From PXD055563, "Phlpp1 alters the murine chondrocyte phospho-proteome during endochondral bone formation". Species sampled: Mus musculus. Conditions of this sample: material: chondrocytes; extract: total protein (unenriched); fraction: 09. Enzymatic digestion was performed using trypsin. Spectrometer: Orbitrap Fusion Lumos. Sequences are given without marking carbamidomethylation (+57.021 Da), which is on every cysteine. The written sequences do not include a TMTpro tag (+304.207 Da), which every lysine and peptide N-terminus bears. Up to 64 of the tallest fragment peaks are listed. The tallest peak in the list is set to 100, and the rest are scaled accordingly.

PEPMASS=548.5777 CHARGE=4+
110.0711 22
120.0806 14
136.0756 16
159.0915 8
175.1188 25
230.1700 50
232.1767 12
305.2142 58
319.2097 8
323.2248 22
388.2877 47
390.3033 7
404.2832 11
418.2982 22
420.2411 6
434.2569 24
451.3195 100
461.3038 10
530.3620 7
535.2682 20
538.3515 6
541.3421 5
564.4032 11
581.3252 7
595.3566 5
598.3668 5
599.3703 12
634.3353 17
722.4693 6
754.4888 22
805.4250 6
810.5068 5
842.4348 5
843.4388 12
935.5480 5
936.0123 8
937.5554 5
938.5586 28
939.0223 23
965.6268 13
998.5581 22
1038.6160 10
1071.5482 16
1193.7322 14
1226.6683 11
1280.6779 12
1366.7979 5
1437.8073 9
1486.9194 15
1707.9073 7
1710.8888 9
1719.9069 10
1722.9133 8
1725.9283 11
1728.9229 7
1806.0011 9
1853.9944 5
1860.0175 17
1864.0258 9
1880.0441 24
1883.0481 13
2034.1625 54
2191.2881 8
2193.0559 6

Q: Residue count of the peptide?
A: The peptide has 10 residues.

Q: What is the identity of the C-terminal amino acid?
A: Arginine, i.e. R.

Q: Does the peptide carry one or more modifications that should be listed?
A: Nope.

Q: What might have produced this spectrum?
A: LKDIDEDFKR, probability 99%

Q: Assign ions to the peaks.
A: 305.2142 -> cleaved tag, 175.1188 -> y1, 418.2982 -> b1, 754.4888 -> y3, 998.5581 -> y5, 1193.7322 -> b5, 120.0806 -> imm(F), 965.6268 -> b3, 1226.6683 -> y7, 1437.8073 -> b7, 2191.2881 -> precursor, 390.3033 -> a1